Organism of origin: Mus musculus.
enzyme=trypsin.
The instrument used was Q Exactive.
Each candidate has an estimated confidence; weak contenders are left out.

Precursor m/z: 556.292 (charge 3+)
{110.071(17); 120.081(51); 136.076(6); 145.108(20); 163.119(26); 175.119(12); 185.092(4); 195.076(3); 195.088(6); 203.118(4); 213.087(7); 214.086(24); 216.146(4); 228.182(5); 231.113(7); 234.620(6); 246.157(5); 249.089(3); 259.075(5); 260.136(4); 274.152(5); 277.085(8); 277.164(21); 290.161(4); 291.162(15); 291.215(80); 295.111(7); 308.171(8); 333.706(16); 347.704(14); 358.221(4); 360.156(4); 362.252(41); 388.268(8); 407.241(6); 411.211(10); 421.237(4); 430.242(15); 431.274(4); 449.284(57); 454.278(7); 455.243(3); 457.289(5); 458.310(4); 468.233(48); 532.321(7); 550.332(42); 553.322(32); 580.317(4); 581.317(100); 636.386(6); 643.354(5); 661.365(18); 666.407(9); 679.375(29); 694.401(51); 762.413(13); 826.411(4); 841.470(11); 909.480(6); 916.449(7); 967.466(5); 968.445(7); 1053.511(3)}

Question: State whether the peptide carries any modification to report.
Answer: Yes, namely an iTRAQ 4-plex tag on the N-terminus, oxidation on M7 and an iTRAQ 4-plex tag on K12.

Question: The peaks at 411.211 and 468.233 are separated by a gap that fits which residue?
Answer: The gap equals 57.022 and corresponds to glycine (G), which has a residue mass of 57.021.

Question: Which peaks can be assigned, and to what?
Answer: y1 = 291.22, y2 = 362.25, y3 = 449.28, y4 = 550.33, y5 = 679.38, y6 = 826.41, b1 = 274.15, b2 = 411.21, b3 = 468.23, b3++ = 234.62, b4 = 581.32, b4++ = 291.16, b5 = 694.40, b5++ = 347.70, b6 = 841.47, b6++ = 421.24, y3-H2O = 431.27, y4-H2O = 532.32, y5-H2O = 661.37, y6-CH4SO = 762.41, y7-CH4SO = 909.48, a1 = 246.16, a4 = 553.32, a5 = 666.41, int(HG) = 195.09, int(M(+15.99)E-CO) = 249.09, int(M(+15.99)E-H2O) = 259.08, int(M(+15.99)E) = 277.09, int(FM(+15.99)) = 295.11, int(HGL) = 308.17, immonium H = 110.07, immonium F = 120.08, tag ion = 145.11

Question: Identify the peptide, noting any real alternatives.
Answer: (+144.10)-EHGLIFM(+15.99)ETSAK(+144.10)
ID confidence: firm, 99%
Competing matches: -

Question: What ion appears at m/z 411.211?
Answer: The ion b2 gives the peak at m/z 411.211; it corresponds to the first 2 residues (EH), charge 1+.

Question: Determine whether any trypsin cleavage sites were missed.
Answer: Zero.

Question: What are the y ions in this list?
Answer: y1, y2, y3, y4, y5 and y6.